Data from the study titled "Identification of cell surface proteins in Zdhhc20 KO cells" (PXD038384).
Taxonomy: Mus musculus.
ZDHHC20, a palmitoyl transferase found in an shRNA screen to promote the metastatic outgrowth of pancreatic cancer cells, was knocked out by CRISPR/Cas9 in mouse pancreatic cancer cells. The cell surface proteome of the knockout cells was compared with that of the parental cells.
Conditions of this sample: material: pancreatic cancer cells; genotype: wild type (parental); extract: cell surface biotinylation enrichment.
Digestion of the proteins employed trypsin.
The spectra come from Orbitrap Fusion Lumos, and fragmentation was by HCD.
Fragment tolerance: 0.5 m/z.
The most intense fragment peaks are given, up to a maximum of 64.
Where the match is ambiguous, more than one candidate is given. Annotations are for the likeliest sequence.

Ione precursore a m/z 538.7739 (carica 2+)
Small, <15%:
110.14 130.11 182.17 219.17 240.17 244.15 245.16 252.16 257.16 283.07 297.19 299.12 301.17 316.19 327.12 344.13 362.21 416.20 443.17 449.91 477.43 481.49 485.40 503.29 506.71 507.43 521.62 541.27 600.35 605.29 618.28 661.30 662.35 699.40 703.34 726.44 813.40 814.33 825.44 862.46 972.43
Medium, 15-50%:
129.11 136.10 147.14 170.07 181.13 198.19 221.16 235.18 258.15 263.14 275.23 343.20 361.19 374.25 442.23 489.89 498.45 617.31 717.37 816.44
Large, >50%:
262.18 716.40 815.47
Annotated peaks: 147.14: y1, 275.23: y2, 374.25: y3, 503.29: y4, 252.16: y4 2+, 617.31: y5, 716.40: y6, 815.47: y7, 262.18: b2, 361.19: b3, 703.34: b6, 129.11: y1-H2O, 257.16: y2-H2O, 258.15: y2-NH3, 485.40: y4-H2O, 600.35: y5-NH3, 699.40: y6-NH3, 244.15: b2-H2O, 343.20: b3-H2O, 442.23: b4-H2O, 362.21: b3 M+1, 618.28: y5 M+1, 717.37: y6 M+1, 816.44: y7 M+1
Top hit: NM(ox)VVNEVQK - very strong, 99%
Modified residues: oxidation on M2
Calculated mass: 1075.5332 Da
Precursor mass error: +0.0 ppm
Protein match: Integrin alpha-2 (Itga2, Q62469)